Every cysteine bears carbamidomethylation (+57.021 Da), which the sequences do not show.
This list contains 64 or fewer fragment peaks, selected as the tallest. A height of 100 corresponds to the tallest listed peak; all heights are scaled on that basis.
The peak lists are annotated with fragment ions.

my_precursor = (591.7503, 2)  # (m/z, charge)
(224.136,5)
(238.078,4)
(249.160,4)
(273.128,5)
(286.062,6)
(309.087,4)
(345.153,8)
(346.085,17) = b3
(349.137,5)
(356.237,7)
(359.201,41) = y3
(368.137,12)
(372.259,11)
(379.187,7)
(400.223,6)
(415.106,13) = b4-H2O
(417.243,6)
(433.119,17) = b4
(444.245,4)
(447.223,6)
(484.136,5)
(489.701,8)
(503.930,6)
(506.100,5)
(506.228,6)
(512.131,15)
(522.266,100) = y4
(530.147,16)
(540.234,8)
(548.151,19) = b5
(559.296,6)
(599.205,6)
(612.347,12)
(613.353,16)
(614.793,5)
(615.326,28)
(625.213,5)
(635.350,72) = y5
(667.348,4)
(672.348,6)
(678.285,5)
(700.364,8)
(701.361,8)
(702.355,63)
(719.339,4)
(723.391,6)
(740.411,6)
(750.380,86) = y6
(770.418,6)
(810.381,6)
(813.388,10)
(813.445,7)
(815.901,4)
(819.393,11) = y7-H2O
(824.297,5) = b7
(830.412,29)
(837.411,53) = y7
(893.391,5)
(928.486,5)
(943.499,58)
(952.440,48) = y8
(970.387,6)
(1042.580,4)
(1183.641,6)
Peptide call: DDDSDLYSPR (very strong, 99%)
Elemental formula: C48H71N13O22 | Mass error: +2.0 ppm | Intensity explained: 49% | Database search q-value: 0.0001 | Species: Homo sapiens | Precursor neutral mass: 1181.486 Da | Residues whose order the peaks leave open: S8-R10

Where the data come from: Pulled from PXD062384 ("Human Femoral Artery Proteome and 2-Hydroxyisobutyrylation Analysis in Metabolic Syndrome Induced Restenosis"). The sample derives from Homo sapiens. Digestion of the proteins employed trypsin. Analysis was carried out on timsTOF Pro. Fragment m/z values are singly charged equivalents where a charge could be assigned, and as recorded otherwise.